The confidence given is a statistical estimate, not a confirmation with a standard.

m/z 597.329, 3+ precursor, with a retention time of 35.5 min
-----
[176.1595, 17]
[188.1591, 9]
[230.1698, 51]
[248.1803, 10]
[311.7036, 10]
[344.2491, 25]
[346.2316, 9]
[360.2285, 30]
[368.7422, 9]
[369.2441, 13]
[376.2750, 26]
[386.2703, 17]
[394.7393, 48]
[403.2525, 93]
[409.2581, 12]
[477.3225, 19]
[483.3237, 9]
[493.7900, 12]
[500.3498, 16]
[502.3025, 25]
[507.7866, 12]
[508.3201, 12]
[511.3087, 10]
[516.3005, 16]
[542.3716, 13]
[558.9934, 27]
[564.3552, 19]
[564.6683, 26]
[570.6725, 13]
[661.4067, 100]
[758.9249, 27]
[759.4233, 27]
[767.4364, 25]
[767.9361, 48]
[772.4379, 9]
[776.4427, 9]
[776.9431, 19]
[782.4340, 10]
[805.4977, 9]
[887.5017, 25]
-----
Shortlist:
#1 (tmt)-RRPPS(ph)PEPSTK(tmt) (99%)
Mods: a TMT 6/10/11-plex tag on the N-terminus, phosphorylation on S5 and a TMT 6/10/11-plex tag on K11 | Chemical formula: C69[13C]8H131N20[15N]2O24P | Explained intensity: 51% | Bonds covered: 8 of 10 | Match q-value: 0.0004 | Protein match: Spectrin beta chain, non-erythrocytic 1 (SPTBN1, Q01082) | Organism: Homo sapiens | Precursor neutral mass: 1788.965 Da | Order taken from the database: P6-E7
Interpreted peaks:
mz,ion
230.1698,cleaved tag
311.7036,b3-NH3 2+
360.2285,b4-NH3 2+
368.7422,b4 2+
376.2750,y1
386.2703,b1
403.2525,b5-H3PO4 2+
477.3225,y2
516.3005,b7-H3PO4 2+
542.3716,b2
564.3552,y3
564.6683,precursor-H3PO4 3+
661.4067,y4
772.4379,y5-H2O
805.4977,b5-H3PO4
887.5017,y6

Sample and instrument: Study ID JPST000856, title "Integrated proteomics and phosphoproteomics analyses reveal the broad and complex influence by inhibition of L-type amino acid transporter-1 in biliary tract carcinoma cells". Organism(s): Homo sapiens. Recorded for this sample: strain: KKU-213; material: biliary tract cancer cells; extract: IMAC phosphopeptide enrichment. The proteins were cleaved with trypsin. The spectra were recorded on Q Exactive.